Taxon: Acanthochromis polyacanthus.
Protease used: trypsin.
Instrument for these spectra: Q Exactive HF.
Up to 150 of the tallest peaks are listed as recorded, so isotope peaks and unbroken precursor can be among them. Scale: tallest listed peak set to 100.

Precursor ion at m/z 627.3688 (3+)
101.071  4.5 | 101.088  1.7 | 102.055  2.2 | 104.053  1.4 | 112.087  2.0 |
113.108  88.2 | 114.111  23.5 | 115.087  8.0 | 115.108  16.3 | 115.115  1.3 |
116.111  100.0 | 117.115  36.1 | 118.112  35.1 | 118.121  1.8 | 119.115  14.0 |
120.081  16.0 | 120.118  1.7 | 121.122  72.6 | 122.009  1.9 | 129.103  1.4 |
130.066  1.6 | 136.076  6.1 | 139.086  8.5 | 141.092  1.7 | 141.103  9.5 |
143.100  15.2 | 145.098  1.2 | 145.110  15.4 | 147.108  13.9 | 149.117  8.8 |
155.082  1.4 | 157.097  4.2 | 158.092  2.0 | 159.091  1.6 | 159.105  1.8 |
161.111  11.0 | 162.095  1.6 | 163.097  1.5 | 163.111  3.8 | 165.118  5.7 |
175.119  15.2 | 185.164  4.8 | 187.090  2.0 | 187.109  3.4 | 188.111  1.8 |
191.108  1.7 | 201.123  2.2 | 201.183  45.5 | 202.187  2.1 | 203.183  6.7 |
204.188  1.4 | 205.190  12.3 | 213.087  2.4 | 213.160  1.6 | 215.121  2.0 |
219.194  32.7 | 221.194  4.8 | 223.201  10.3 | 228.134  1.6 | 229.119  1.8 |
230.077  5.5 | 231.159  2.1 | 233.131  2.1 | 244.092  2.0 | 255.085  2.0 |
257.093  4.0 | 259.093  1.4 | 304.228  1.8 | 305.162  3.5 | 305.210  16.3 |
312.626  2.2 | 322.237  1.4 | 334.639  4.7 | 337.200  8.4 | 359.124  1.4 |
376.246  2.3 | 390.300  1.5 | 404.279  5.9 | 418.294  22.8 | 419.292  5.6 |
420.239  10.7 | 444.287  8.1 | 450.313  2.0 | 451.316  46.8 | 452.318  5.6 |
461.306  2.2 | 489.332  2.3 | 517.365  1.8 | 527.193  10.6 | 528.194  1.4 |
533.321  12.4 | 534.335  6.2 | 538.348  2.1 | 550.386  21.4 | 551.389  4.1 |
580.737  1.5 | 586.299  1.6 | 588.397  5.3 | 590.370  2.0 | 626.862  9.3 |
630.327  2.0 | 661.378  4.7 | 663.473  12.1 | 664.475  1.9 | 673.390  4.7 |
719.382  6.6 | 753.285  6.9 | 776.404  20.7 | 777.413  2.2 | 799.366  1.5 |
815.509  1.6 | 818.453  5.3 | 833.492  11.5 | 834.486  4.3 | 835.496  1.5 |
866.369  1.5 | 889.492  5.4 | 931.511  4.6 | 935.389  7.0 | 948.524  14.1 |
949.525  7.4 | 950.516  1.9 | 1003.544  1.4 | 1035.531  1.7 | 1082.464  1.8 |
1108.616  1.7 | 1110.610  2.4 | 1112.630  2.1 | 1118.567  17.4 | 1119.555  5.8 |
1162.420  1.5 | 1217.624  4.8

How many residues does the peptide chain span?
Residue count: 11.

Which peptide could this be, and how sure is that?
[+304.2054]-LDQDLNDVLVK[+304.2054]
Estimated confidence: high, 99%

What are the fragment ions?
101.07 imm(Q); 113.11 tag reporter; 114.11 tag reporter; 115.11 tag reporter; 115.12 tag reporter; 116.11 tag reporter; 117.12 tag reporter; 118.11 tag reporter; 118.12 tag reporter; 119.12 tag reporter; 120.12 tag reporter; 121.12 tag reporter; 305.21 whole tag; 390.30 a1+; 418.29 b1+; 451.32 y1+; 452.32 y1+ isotope; 533.32 b2+; 550.39 y2+; 551.39 y2+ isotope; 661.38 b3+; 663.47 y3+; 664.48 y3+ isotope; 776.40 b4+; 777.41 b4+ isotope; 889.49 b5+; 1118.57 b7+; 1217.62 b8+

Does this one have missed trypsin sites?
Zero missed sites.

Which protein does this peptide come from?
Myc box-dependent-interacting protein 1 (A0A3Q1GHW3), residues 261 to 271; the same sequence is also encoded elsewhere (other genes: 3).

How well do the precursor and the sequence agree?
Theory gives m/z 627.3698; the error is then -1.6 ppm.

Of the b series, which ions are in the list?
b1, b2, b3, b4, b5, b7 and b8.